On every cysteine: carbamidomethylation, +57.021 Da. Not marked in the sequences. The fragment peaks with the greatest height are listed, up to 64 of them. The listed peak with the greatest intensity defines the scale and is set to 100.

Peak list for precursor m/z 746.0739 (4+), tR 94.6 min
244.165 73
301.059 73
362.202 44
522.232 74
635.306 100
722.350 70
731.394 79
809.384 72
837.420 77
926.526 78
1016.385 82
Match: IPNHVFEIDEDCEKDEDSSSLCSQK [0.90]
Share of listed intensity explained: 63% | Bond coverage: 7 of 24 | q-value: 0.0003 | From protein: Dedicator of cytokinesis protein 11 (DOCK11, Q5JSL3) | Residues: 139-163 | Residues the ladder does not order: I1-E7, D9-S18, S23-K25
Ions assigned: {"362.202": "y3", "522.232": "y4", "635.306": "y5", "722.350": "y6", "809.384": "y7", "837.420": "b7", "1016.385": "y17++"}

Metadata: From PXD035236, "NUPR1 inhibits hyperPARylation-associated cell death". Material from Homo sapiens was analysed. Recorded for this sample: strain: MiaPaCa-2; material: cell lysate immunoprecipitate; genotype: GFP-NUPR1 overexpression; treatment: glucose starvation; time: 24 h; extract: anti-GFP immunoprecipitation (GFP-Trap). Digestion was done with trypsin. Mass spectrometer: Q Exactive Plus. Fragmentation method: HCD.